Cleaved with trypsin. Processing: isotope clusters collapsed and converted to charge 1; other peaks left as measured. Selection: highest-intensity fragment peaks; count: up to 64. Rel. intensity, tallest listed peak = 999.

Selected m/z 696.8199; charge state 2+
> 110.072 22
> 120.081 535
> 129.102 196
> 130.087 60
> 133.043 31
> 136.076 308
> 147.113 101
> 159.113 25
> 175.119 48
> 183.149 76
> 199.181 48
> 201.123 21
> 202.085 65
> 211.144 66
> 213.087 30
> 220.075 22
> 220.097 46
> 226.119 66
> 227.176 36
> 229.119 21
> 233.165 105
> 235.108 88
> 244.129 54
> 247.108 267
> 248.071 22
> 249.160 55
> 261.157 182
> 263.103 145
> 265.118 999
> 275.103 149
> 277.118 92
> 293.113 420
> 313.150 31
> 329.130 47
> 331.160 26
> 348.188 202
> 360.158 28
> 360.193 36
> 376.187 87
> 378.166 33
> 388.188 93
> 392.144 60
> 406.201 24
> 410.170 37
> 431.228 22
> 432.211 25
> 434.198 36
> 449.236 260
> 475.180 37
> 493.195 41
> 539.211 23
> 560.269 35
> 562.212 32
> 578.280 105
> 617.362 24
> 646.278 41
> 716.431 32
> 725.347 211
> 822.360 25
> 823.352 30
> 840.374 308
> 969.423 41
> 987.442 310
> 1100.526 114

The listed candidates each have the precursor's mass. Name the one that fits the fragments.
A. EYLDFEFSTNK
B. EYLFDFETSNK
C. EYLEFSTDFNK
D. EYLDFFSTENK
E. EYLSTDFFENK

Choice B, EYLFDFETSNK.

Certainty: firm
Ions assigned: 120.081 = F immonium; 129.102 = y1-H2O+; 130.087 = y1-NH3+; 136.076 = Y immonium; 147.113 = y1+; 235.108 = FD-CO internal; 244.129 = y2-NH3+; 261.157 = y2+; 263.103 = FD internal; 265.118 = a2+; 275.103 = b2-H2O+; 277.118 = FE internal; 293.113 = b2+; 331.160 = y3-NH3+; 348.188 = y3+; 360.158 = FET-H2O internal; 376.187 = LFD internal; 378.166 = FET internal; 388.188 = b3-H2O+; 392.144 = DFE internal; 406.201 = b3+; 410.170 = FDF internal; 431.228 = y4-H2O+; 432.211 = y4-NH3+; 449.236 = y4+; 493.195 = DFET internal; 539.211 = FDFE internal; 560.269 = y5-H2O+; 578.280 = y5+; 725.347 = y6+; 822.360 = y7-H2O+; 823.352 = y7-NH3+; 840.374 = y7+; 969.423 = y8-H2O+; 987.442 = y8+; 1100.526 = y9+